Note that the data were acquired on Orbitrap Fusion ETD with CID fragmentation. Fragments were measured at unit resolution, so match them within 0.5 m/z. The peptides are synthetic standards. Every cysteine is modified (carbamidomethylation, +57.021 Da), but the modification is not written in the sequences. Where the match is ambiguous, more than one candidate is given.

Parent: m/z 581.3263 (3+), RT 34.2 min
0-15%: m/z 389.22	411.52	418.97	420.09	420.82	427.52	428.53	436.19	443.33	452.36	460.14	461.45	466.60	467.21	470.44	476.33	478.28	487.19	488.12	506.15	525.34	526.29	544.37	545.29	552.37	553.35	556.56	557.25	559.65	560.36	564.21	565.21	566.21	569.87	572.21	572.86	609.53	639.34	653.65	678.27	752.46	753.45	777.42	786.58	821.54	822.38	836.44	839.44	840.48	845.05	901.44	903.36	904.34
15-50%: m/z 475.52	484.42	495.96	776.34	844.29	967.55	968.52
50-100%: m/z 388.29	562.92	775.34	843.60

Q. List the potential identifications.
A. VAKLLNISQPLENM(ox)R
Match confidence: 99%

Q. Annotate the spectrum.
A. 388.29 is y6²⁺ | 436.19 is y3 | 443.33 is y7-H2O²⁺ | 452.36 is y7²⁺ | 484.42 is b9²⁺ | 495.96 is y8²⁺ | 525.34 is b5 | 526.29 is b5+i | 552.37 is y9²⁺ | 565.21 is y4 | 566.21 is y4+i | 609.53 is y10²⁺ | 639.34 is b6 | 678.27 is y5 | 752.46 is b7 | 753.45 is b7+i | 775.34 is y6 | 776.34 is y6+i | 821.54 is b8-H2O | 839.44 is b8 | 840.48 is b8+i | 903.36 is y7 | 904.34 is y7+i | 967.55 is b9 | 968.52 is b9+i

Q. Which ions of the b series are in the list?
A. b5, b6, b7, b8 and b9.

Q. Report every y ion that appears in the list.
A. y3, y4, y5, y6, y7, y8, y9 and y10.